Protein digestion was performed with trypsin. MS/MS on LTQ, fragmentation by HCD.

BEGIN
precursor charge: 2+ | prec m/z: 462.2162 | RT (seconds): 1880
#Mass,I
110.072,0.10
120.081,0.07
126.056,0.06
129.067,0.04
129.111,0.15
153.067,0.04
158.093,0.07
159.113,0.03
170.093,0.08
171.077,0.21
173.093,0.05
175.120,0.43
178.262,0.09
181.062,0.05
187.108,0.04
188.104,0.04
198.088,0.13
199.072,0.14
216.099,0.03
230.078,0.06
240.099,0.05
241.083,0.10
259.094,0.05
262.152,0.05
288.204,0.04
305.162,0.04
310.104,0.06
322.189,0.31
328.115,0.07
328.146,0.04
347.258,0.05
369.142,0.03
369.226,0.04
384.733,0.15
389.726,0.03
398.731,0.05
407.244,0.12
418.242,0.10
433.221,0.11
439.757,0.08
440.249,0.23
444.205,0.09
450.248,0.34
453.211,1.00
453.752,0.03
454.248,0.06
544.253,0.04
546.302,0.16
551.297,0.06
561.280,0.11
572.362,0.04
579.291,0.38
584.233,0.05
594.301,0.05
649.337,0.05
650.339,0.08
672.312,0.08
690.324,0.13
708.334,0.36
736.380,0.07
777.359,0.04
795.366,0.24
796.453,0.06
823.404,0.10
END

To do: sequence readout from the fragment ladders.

The precursor m/z of 462.2162 at charge 2+ translates to a neutral mass of 922.418 Da.

y ions read from the C-terminal end; the starting point is water plus a proton (19.018):
y1 175.120: +156.102 = R
y2 322.189: +147.069 = F
y3 450.248: +128.059 = Q
y4 579.291: +129.043 = E
y5 708.334: +129.043 = E
y6 795.366: +87.032 = S
Last y ion to MH+: 128.06 = Q

For the matched peptide, QSEEQFR, the calculated mass is 922.414 Da.

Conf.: 99%
Annotation: y1 (175.120), y2 (322.189), y3 (450.248), y4 (579.291), y5 (708.334), y6 (795.366), b2 (216.099), y1-NH3 (158.093), y2-NH3 (305.162), y3-NH3 (433.221), y4-H2O (561.280), y5-H2O (690.324), y6-H2O (777.359), b2-H2O (198.088), b2-NH3 (199.072), b3-NH3 (328.115), b5-H2O (584.233), a2 (188.104), parent-H2O^2 (453.211), int. EE-H2O (241.083), int. EE (259.094), Imm-F (120.081)